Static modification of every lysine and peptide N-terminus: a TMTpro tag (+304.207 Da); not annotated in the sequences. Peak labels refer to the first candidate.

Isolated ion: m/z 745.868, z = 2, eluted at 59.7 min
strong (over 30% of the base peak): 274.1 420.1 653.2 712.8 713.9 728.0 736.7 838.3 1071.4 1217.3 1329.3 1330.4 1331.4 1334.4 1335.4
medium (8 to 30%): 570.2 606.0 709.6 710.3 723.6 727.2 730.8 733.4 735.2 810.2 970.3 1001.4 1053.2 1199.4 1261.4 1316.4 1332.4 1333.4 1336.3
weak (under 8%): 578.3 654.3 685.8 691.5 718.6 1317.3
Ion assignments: {"precursor-H2O++": 736.7, "b8": 1217.3, "y9": 1071.4, "b5": 838.3, "y5": 653.2, "b1": 420.1, "y2": 274.1, "b8-H2O": 1199.4, "b6": 1001.4, "b9": 1316.4, "y8": 970.3, "y5 iso1": 654.3, "b9 iso1": 1317.3}
Best match: DTSTEYSEVR
Posterior probability: 0.99
Modifications: only the fixed ones
Molecular formula: C56[13C]7H100N14[15N]2O25
Cleavages seen: 6 of 9
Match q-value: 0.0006
Protein match: Myeloid cell surface antigen CD33 (CD33, P20138)
Protein positions: 353-362
Order not fixed by the main ion series: S3-E5, S7-E8

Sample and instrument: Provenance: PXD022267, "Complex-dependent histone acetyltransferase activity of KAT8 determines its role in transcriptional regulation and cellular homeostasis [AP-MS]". Origin (species): Homo sapiens. The sample was digested using trypsin. Run on Orbitrap Fusion Lumos, fragmented with CID. Low-resolution MS/MS; allow 0.5 m/z on fragment masses.